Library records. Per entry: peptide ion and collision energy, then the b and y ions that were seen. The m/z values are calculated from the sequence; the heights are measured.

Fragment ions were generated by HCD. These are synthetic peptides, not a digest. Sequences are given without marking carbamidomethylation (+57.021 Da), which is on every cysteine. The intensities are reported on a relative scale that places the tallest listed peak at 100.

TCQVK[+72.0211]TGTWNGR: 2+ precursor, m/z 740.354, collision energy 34
(175.119 10) = y1,(232.140 10) = y2
(346.183 12) = y3,(532.263 12) = y4
(633.310 11) = y5,(690.332 59) = y6
(791.379 96) = y7,(991.496 100) = y8
(1090.564 66) = y9,(1218.623 50) = y10

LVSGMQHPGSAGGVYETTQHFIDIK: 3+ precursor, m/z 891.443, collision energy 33
(147.113 51) = y1,(213.160 37) = b2
(260.197 100) = y2,(300.192 6) = b3
(357.213 6) = b4,(375.224 27) = y3
(377.189 2) = b7²⁺,(386.721 3) = y6²⁺
(488.254 6) = b5,(488.308 20) = y4
(501.274 2) = y8²⁺,(551.798 8) = y9²⁺
(590.282 9) = b13²⁺,(616.312 9) = b6
(616.320 9) = y10²⁺,(635.376 25) = y5
(639.817 4) = b14²⁺,(697.851 11) = y11²⁺
(721.348 2) = b15²⁺,(753.371 44) = b7
(772.435 34) = y6,(785.870 3) = b16²⁺
(804.407 1) = y14²⁺,(839.925 2) = y15²⁺
(850.424 2) = b8,(900.494 10) = y7
(911.952 1) = y17²⁺,(950.947 1) = b19²⁺
(960.479 30) = y18²⁺,(994.477 3) = b10
(1001.541 22) = y8,(1019.476 8) = b20²⁺
(1029.008 8) = y19²⁺,(1065.515 6) = b11
(1093.010 12) = b21²⁺,(1102.589 34) = y9
(1122.536 5) = b12,(1149.552 5) = b22²⁺
(1158.557 6) = y21²⁺,(1179.557 32) = b13
(1187.068 4) = y22²⁺,(1207.066 33) = b23²⁺
(1230.584 34) = y23²⁺,(1263.608 2) = b24²⁺
(1278.626 37) = b14,(1280.118 4) = y24²⁺
(1394.695 30) = y11,(1441.689 7) = b15
(1493.763 3) = y12,(1550.785 3) = y13
(1570.732 7) = b16,(1607.806 5) = y14
(1671.780 3) = b17,(1678.844 2) = y15
(1765.875 2) = y16,(1772.827 2) = b18
(1822.897 4) = y17,(1900.886 5) = b19
(1919.950 13) = y18

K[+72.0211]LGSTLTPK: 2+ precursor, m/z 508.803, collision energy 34
(147.113 39) = y1,(244.166 85) = y2
(314.207 13) = b2,(336.700 7) = b6²⁺
(345.213 20) = y3,(371.229 10) = b3
(458.261 13) = b4,(458.297 2) = y4
(559.345 3) = y5,(646.377 6) = y6
(672.393 37) = b6,(703.398 100) = y7
(773.440 23) = b7,(816.483 34) = y8

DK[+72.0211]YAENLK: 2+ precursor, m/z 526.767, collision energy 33
(147.113 22) = y1,(260.197 12) = y2
(316.150 40) = b2,(374.240 15) = y3
(479.214 6) = b3,(503.282 14) = y4
(574.320 51) = y5,(737.383 100) = y6

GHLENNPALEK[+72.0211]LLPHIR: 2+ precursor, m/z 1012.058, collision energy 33
(175.119 47) = y1,(195.088 74) = b2
(288.203 15) = y2,(308.172 43) = b3
(425.262 4) = y3,(437.214 19) = b4
(522.315 71) = y4,(538.262 4) = b10²⁺
(551.257 10) = b5,(635.399 17) = y5
(665.300 17) = b6,(748.483 8) = y6
(833.390 4) = b8,(946.474 5) = b9
(948.599 20) = y7,(1075.517 4) = b10
(1077.641 24) = y8,(1190.726 17) = y9
(1261.763 15) = y10,(1275.633 3) = b11
(1358.815 100) = y11,(1388.717 6) = b12
(1472.858 20) = y12,(1501.801 4) = b13
(1586.901 25) = y13,(1715.944 20) = y14
(1829.028 11) = y15

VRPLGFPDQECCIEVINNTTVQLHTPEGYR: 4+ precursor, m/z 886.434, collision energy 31
(175.119 59) = y1,(256.177 35) = b2
(311.153 14) = y5²⁺,(338.182 3) = y2
(353.230 3) = b3,(395.204 29) = y3
(441.745 2) = b8²⁺,(466.314 5) = b4
(505.775 12) = b9²⁺,(523.335 11) = b5
(570.296 18) = b10²⁺,(621.299 83) = y5
(650.311 21) = b11²⁺,(650.836 47) = y11²⁺
(670.404 100) = b6,(701.360 14) = y12²⁺
(722.347 64) = y6,(730.326 38) = b12²⁺
(758.381 30) = y13²⁺,(786.869 12) = b13²⁺
(802.051 26) = y20³⁺,(815.403 52) = y14²⁺
(851.390 33) = b14²⁺,(859.406 43) = y7
(871.945 23) = y15²⁺,(882.483 25) = b8
(900.924 8) = b15²⁺,(921.479 16) = y16²⁺
(957.466 19) = b16²⁺,(958.445 12) = y24³⁺
(972.490 31) = y8,(986.000 32) = y17²⁺
(1007.467 1) = y25³⁺,(1010.542 15) = b9
(1042.542 10) = y18²⁺,(1071.509 21) = b18²⁺
(1100.548 17) = y9,(1122.033 6) = b19²⁺
(1122.557 17) = y19²⁺,(1123.539 19) = b29³⁺
(1139.584 37) = b10,(1172.557 4) = b20²⁺
(1202.573 2) = y20²⁺,(1299.615 9) = b11
(1300.664 28) = y11,(1401.712 1) = y12
(1510.698 2) = y25²⁺,(1572.730 3) = b13
(1629.798 4) = y14,(1742.882 2) = y15

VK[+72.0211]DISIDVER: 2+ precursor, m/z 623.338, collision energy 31
(175.119 28) = y1,(300.192 35) = b2
(304.162 6) = y2,(308.171 1) = b5²⁺
(403.230 13) = y3,(415.219 32) = b3
(518.257 13) = y4,(528.303 3) = b4
(536.282 1) = b9²⁺,(573.804 7) = y9²⁺
(631.341 14) = y5,(718.373 45) = y6
(728.419 1) = b6,(831.457 30) = y7
(946.484 100) = y8,(1146.600 8) = y9

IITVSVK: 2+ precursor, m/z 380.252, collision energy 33
(147.113 54) = y1,(227.175 17) = b2
(246.181 33) = y2,(333.213 100) = y3
(432.282 21) = y4,(533.329 99) = y5
(646.413 34) = y6

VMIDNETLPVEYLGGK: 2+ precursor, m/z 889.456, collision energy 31
(147.113 46) = y1,(204.134 16) = y2
(231.116 47) = b2,(261.156 43) = y3
(374.240 28) = y4,(537.303 21) = y5
(603.324 7) = y11²⁺,(660.346 4) = y12²⁺
(666.346 21) = y6,(803.360 9) = b7
(839.921 1) = y15²⁺,(862.467 100) = y8
(916.444 5) = b8,(975.551 21) = y9
(1076.599 30) = y10,(1112.566 1) = b10
(1205.641 4) = y11,(1319.684 6) = y12
(1404.672 1) = b12,(1434.711 6) = y13
(1517.756 2) = b13,(1547.795 6) = y14
(1678.836 1) = y15